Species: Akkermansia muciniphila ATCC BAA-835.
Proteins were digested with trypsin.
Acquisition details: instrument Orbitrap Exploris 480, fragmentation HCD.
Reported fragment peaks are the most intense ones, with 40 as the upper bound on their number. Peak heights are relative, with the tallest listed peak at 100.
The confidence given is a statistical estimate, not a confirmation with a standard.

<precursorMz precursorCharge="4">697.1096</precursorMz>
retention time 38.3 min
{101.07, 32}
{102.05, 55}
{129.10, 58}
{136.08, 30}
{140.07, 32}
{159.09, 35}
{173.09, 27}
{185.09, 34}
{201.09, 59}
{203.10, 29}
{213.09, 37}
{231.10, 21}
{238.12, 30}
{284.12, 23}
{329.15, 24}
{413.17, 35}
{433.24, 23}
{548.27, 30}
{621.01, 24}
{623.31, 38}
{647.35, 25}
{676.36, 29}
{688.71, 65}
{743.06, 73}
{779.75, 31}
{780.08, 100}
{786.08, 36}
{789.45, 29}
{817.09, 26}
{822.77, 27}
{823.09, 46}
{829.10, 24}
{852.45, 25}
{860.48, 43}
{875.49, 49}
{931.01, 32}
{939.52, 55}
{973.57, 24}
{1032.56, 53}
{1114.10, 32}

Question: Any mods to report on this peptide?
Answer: No, none to report.

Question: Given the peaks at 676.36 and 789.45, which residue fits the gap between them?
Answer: Here the gap is 113.09, a match for leucine or isoleucine (L/I) with its residue mass of 113.08.

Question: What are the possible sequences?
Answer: ETAEQYWQDLEKKYLALKDGTQK - 99%

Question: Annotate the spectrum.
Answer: 743.06 [y18(3+)]; 688.71 [y17(3+)]; 201.09 [internal-AE]; 129.10 [y1-18]; 102.05 [a1]; 939.52 [y16(2+)]; 1032.56 [y17(2+)]; 875.49 [y15(2+)]; 860.48 [y8]; 213.09 [b2-18]; 413.17 [b4-18]; 159.09 [imm(W)]; 931.01 [y16-17(2+)]; 1114.10 [y18(2+)]; 101.07 [imm(Q)]; 548.27 [y5]; 136.08 [imm(Y)]; 203.10 [a2]; 789.45 [y7]; 676.36 [y6]; 173.09 [internal-TA]; 852.45 [y21(3+)]; 329.15 [internal-AEQ]; 973.57 [y9]; 433.24 [y4]; 284.12 [b3-18]; 231.10 [b2]

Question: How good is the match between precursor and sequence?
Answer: theoretical_mz=697.1065; error=+4.4 ppm.